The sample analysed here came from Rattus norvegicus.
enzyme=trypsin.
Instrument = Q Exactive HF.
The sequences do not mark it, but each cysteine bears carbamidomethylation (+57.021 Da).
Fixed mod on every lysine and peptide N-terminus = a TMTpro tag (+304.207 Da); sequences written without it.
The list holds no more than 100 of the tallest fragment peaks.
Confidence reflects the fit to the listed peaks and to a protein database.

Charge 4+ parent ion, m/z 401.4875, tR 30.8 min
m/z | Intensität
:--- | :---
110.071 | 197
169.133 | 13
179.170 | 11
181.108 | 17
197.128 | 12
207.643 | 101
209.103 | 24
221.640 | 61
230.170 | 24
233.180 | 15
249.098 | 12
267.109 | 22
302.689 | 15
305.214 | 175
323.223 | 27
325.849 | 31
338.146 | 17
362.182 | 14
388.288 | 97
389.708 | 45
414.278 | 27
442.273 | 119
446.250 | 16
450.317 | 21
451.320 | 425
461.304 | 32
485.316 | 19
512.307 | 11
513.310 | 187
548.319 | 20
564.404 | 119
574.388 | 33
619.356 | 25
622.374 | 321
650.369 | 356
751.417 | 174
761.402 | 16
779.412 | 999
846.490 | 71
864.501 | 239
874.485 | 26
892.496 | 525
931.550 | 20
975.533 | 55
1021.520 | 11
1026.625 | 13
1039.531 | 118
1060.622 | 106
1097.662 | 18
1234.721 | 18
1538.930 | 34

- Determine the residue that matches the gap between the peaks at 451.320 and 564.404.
  The interval measures 113.084 and matches leucine or isoleucine (L/I), residue mass 113.084.

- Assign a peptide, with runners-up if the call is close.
  HAHELM(ox)LK (confidence 99%)

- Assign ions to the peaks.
  110.071 imm(H) | 181.108 internal AH-CO | 209.103 internal AH | 221.640 b1^2 | 249.098 internal HE-H2O | 267.109 internal HE | 305.214 intact tag | 338.146 internal AHE | 414.278 a1 | 442.273 b1 | 451.320 y1 | 485.316 a2 | 513.310 b2 | 564.404 y2 | 622.374 a3 | 650.369 b3 | 751.417 a4 | 761.402 b4-H2O | 779.412 b4 | 864.501 a5 | 874.485 b5-H2O | 892.496 b5 | 975.533 b6-CH4SO | 1021.520 b6-H2O | 1026.625 y6-CH4SO | 1039.531 b6 | 1097.662 y7-CH4SO

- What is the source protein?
  Syntaxin binding protein 5L (Stxbp5l, D3ZU84), residues 1169 to 1176.

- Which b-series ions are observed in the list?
  b1, b2, b3, b4, b5 and b6.

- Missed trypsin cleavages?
  Count: 0.

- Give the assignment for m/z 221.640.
  The annotation at m/z 221.640 is b1^2, which stands for the first residue (H), charge 2+.